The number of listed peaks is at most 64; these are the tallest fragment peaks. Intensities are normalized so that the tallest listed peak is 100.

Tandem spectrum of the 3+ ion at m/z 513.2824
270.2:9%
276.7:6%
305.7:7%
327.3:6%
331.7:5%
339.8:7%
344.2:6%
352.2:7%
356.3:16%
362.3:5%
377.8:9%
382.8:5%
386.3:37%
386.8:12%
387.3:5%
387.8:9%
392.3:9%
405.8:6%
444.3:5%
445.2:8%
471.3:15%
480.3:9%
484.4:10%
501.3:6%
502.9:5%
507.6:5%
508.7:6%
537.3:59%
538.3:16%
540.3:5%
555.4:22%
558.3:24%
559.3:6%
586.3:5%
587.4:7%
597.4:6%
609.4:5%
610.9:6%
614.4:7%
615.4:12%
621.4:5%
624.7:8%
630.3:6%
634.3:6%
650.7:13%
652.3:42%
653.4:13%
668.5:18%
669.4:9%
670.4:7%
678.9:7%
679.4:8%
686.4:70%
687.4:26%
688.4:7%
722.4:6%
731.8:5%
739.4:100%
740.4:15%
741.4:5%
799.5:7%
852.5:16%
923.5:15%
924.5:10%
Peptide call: KKNIMALSDGGKLY [0.99]
PTMs: none
Chemical formula: C68H116N18O20S
Monoisotopic mass: 1536.8334 Da
Explained intensity: 59%
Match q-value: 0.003
Observed mass: 1536.825 Da
Residues whose order the peaks leave open: K1-I4, K12-L13
Peaks accounted for: 480.3 y4 | 484.4 b4 | 501.3 b9^2+ | 537.3 y5 | 538.3 y5 isotope | 558.3 b11^2+ | 597.4 b5-H2O | 615.4 b5 | 634.3 y6-H2O | 652.3 y6 | 653.4 y6 isotope | 668.5 b6-H2O | 678.9 b13^2+ | 686.4 b6 | 687.4 b6 isotope | 722.4 y7-NH3 | 739.4 y7 | 740.4 y7 isotope | 799.5 b7 | 852.5 y8 | 923.5 y9 | 924.5 y9 isotope

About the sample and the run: Sample: Homo sapiens. Experimental condition: material: neural retina; clinical group: healthy (no visual impairment). Digestion was done with chymotrypsin. MS/MS acquired on timsTOF Pro 2. Expect fragment mass errors of up to 0.5 m/z.